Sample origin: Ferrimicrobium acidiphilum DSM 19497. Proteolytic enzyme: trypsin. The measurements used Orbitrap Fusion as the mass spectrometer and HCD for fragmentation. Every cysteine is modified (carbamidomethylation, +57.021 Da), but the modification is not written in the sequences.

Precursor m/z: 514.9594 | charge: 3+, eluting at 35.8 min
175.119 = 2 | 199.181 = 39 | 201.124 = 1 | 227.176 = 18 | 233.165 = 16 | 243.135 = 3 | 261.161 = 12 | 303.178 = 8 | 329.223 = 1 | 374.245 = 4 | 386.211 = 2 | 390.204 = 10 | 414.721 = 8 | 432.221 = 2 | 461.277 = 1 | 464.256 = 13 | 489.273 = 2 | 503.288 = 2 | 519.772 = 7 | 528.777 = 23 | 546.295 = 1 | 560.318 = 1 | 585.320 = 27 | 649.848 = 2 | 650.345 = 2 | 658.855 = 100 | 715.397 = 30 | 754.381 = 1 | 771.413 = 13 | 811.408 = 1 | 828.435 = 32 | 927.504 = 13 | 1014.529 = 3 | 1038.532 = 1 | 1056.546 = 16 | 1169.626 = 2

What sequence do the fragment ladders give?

Precursor m/z 514.9594, charge 3+, neutral mass 1541.856 Da.

y series from the C-terminal end, starting value H2O + H+ (19.018):
y1 175.119: +156.101 = R
y2 303.178: +128.059 = Q
y3 432.221: +129.043 = E
y4 560.318: +128.097 = K
y6 771.413: +211.095 = a mass that would fit N + P
y7 828.435: +57.022 = G
y8 927.504: +99.069 = V
y9 1056.546: +129.042 = E
y10 1169.626: +113.080 = L/I
From the end of the y ladder to the whole peptide (MH+): 373.24 = unidentified residues

With a proton (1.007) as the starting point, the b ladder from the N-terminus reads:
b2 227.176: +226.169 = a gap consistent with L/I + L/I
b3 374.245: +147.069 = F

The steps fix [226.169 Da]FLEVG[211.095 Da]KEQR, where a mass stands for residues that they leave open. L = Leu or Ile.

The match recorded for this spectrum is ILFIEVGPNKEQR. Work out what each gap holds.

226.169 Da is IL, whose residues add up to 226.168.
211.095 Da is PN, whose residues add up to 211.096.
Its calculated mass is 1541.857 Da, and the precursor gives 1541.856.

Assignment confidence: 99%
Assignments: y1 175.119, a2 199.181, b2 227.176, internal LF-28 233.165, internal IE 243.135, internal LF 261.161, y2 303.178, b3 374.245, y6^2 386.211, internal FIE 390.204, y7^2 414.721, y3 432.221, y8^2 464.256, internal FIEV 489.273, internal LFIE 503.288, y9-18^2 519.772, y9^2 528.777, y4 560.318, y10^2 585.320, y11-18^2 649.848, y11-17^2 650.345, y11^2 658.855, y12^2 715.397, y6-17 754.381, y6 771.413, y7-17 811.408, y7 828.435, y8 927.504, y9-18 1038.532, y9 1056.546, y10 1169.626